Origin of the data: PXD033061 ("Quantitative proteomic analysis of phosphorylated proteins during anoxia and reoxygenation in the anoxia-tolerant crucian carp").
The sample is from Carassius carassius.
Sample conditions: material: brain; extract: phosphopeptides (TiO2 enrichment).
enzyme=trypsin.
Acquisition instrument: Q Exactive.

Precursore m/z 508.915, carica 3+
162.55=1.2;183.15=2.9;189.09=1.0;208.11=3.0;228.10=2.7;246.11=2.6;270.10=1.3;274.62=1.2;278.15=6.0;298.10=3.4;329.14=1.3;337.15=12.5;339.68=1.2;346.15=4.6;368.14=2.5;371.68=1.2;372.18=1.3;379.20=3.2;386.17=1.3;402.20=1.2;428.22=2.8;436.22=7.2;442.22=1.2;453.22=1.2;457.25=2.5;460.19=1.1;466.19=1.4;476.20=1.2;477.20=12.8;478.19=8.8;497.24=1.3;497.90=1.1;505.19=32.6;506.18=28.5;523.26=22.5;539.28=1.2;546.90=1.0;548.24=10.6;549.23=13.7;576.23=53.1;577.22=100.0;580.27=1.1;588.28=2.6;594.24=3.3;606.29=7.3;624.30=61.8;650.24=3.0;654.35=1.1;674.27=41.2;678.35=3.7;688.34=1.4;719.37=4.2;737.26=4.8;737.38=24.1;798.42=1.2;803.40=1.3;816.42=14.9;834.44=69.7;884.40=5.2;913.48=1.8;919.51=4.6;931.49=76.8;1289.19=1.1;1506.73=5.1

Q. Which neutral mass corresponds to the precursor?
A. 1523.723 Da, which is the difference m/z − 1.00728 multiplied by 3.

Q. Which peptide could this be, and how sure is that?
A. QPC[Carbamidomethyl]HAPPLTSGTMK
Assignment confidence: firm

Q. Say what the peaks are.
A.
mz,ion
189.09,internal-TS
208.11,b2-H2O
228.10,internal-TSG-H2O
246.11,internal-TSG
270.10,internal-C[Carbamidomethyl]H-CO
278.15,y2
298.10,internal-C[Carbamidomethyl]H
337.15,b6-H2O++
346.15,b6++
368.14,b3-H2O
379.20,y3
436.22,y4
457.25,y9-H2O++
466.19,internal-PC[Carbamidomethyl]HA
505.19,b4-H2O
506.18,b4-NH3
523.26,y5
576.23,b5-H2O
577.22,b5-NH3
594.24,b5
606.29,y6-H2O
624.30,y6
674.27,b6-NH3
719.37,y7-H2O
737.38,y7
816.42,y8-H2O
834.44,y8
884.40,b8-NH3
913.48,y9-H2O
931.49,y9

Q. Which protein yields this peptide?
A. Ependymin-1 (epd1, P13506, Carassius auratus), residues 25 to 38; it is shared, with other genes numbering 1.